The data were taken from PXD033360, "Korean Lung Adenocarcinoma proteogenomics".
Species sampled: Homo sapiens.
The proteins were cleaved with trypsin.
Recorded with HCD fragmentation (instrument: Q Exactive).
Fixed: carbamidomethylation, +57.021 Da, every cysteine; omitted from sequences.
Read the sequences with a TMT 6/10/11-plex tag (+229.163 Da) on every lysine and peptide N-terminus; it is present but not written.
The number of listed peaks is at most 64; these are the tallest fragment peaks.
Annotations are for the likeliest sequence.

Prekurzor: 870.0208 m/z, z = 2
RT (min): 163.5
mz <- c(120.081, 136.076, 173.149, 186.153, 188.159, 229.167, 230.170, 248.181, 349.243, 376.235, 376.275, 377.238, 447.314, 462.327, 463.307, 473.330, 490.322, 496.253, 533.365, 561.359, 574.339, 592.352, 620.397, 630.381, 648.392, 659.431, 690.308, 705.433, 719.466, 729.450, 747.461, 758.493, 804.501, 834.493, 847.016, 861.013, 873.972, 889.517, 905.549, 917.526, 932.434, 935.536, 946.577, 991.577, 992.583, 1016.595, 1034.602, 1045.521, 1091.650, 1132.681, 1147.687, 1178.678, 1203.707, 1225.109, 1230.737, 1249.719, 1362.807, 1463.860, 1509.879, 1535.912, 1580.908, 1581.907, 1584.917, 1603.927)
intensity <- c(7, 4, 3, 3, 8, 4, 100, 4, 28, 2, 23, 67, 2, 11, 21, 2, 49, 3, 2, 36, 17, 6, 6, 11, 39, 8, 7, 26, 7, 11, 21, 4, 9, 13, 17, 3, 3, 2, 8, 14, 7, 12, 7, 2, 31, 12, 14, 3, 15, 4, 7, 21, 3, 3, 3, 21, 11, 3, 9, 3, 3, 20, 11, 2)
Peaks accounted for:
cleaved tag 230.170
b(1) 377.238
b(2) 490.322
b(4) 648.392
b(3) 561.359
y(7) 992.583
a(1) 349.243
y(4) 705.433
y(1) 376.275
y(9) 1178.678
b(5) 747.461
y(2) 463.307
y(10) 1249.719
y(3)-H2O 574.339
y(8) 1091.650
b(8) 1034.602
b(7)-H2O 917.526
b(6) 834.493
b(7) 935.536
b(8)-H2O 1016.595
y(11) 1362.807
b(5)-H2O 729.450
b(4)-H2O 630.381
a(2) 462.327
y(5) 804.501
y(6) 905.549
b(9) 1147.687
imm F 120.081
a(5) 719.466
y(3) 592.352
a(4) 620.397
p-H2O^2+ 861.013
a(3) 533.365
ID: FLASVSTVLT(+27.99)SK - 0.90
Chemical formula: C74[13C]8H137N15[15N]2O23 | Calculated mass: 1738.0282 Da | Backbone bonds with an ion: 11 of 11 | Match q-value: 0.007 | Protein: Hemoglobin subunit alpha (HBA1, P69905) | Measured neutral mass: 1738.027 Da | Residues whose order the peaks leave open: none